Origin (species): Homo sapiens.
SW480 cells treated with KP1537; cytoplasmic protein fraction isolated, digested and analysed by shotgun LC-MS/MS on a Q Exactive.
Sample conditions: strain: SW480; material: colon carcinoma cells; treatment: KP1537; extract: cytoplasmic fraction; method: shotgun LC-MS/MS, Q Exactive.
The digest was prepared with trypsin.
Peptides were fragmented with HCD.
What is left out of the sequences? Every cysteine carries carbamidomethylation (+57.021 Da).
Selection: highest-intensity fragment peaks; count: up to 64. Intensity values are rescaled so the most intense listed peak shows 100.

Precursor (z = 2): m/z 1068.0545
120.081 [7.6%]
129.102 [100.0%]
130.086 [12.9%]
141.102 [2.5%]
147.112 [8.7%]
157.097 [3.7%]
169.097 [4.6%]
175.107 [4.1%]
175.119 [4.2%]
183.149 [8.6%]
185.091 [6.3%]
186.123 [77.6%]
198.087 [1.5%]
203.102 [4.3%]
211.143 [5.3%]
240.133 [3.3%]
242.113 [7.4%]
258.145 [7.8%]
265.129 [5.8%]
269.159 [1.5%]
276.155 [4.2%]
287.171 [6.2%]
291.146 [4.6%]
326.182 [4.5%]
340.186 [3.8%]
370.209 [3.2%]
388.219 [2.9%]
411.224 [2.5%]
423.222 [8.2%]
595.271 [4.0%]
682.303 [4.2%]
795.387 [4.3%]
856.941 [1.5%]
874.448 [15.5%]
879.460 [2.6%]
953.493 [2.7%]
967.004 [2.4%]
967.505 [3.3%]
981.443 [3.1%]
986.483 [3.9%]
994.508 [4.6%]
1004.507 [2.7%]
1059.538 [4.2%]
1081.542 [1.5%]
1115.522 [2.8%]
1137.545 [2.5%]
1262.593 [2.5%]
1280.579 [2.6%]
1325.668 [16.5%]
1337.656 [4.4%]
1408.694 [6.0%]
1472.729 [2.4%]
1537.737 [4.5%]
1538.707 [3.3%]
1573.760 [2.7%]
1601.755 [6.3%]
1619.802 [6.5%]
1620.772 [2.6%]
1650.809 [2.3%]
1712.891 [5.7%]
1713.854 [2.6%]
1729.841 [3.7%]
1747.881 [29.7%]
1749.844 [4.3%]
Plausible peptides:
1. TTGKPIEASIRGELSGDFEK, 0.99
Mods: none
Precursor mass error: +1.8 ppm
Protein match: Annexin A6 (ANXA6, P08133)
Protein positions: 221-240
Organism: Homo sapiens
Precursor neutral mass: 2134.094 Da
Order not fixed by the main ion series: G3-K4, S9-I10, G12-E13, G16-D17
Assigned peaks: 147.11: y(1) | 276.16: y(2) | 423.22: y(3) | 595.27: y(5) | 682.30: y(6) | 795.39: y(7) | 981.44: y(9) | 1137.55: y(10) | 1337.66: y(12) | 1408.69: y(13) | 1537.74: y(14) | 1650.81: y(15) | 1747.88: y(16) | 874.45: y(16)^2 | 967.00: y(18)^2 | 203.10: b(2) | 388.22: b(4) | 1712.89: b(17) | 856.94: b(17)^2 | 129.10: y(1)-18 | 130.09: y(1)-17 | 258.15: y(2)-18 | 185.09: b(2)-18 | 242.11: b(3)-18 | 370.21: b(4)-18 | 986.48: b(19)-17^2 | 175.11: a(2) | 1059.54: prec-17^2 | 269.16: int TGK-18 | 287.17: int TGK | 340.19: int PIE | 411.22: int PIEA | 120.08: imm(F) | 967.51: y(18)^2 isotope